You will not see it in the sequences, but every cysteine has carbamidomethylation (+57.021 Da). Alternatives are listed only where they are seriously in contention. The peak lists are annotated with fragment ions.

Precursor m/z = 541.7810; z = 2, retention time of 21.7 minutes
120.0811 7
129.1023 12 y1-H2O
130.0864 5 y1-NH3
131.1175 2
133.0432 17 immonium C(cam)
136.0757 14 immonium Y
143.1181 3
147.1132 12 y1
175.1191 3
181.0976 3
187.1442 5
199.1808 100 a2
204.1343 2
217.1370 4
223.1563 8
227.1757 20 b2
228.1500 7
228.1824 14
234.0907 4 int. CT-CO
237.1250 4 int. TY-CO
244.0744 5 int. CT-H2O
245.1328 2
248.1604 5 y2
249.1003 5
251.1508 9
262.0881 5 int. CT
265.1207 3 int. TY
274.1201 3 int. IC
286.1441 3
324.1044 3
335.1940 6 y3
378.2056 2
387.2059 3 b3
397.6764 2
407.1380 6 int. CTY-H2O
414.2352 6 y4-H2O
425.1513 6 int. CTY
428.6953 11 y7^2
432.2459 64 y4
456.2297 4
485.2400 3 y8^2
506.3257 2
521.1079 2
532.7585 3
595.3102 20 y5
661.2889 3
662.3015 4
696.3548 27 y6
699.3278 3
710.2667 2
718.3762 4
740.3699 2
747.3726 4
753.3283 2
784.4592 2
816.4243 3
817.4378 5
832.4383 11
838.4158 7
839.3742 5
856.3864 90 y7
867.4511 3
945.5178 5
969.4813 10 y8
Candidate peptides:
- LICTYPSTK (0.99)
Elemental formula: C48H79N11O15S
Monoisotopic mass: 1081.5478 Da
Matched intensity: 74%
Cleavages seen: 8 of 8
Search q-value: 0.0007
Source protein: ADAM metallopeptidase domain 32 (ADAM32, A0A9L0TQA6)
Protein's organism: Equus caballus
Measured neutral mass: 1081.547 Da
Stretches of unproven order: none

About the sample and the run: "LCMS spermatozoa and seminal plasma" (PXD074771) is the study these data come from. Biological source: Equus caballus. Ejaculates separated into seminal plasma and sperm pellet; proteins digested and analysed by Vanquish nanoLC with Orbitrap Exploris 240 in DDA mode; Sequest HT search against horse UniProt proteome, 1% FDR. Recorded for this sample: material: spermatozoa (semen pellet). The peptides result from digestion with trypsin. Fragmentation method: HCD.